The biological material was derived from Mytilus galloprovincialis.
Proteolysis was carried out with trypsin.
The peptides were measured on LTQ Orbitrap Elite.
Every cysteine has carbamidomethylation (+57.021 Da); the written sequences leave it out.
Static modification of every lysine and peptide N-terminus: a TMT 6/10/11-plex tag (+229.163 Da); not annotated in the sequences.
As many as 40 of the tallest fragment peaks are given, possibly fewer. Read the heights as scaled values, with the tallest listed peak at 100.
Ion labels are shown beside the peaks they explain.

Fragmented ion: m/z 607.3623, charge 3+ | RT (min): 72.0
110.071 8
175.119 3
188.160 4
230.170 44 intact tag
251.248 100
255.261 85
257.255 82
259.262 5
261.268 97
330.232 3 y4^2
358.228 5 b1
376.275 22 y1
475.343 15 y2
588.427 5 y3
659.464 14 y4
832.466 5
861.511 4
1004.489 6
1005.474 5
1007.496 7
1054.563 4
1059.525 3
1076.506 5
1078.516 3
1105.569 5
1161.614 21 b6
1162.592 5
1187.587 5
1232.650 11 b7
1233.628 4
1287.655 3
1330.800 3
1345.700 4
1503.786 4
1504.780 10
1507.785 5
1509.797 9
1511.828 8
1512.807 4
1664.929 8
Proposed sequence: QKDESDAIVK
Confidence: 99%
Modified residues: only the fixed ones
Precursor error: -0.5 ppm
Protein match: Centrosomal protein CEP135 (MGAL_10B079780, A0A8B6DNA3)
Taxon: Mytilus galloprovincialis
Stretches of unproven order: K2-D6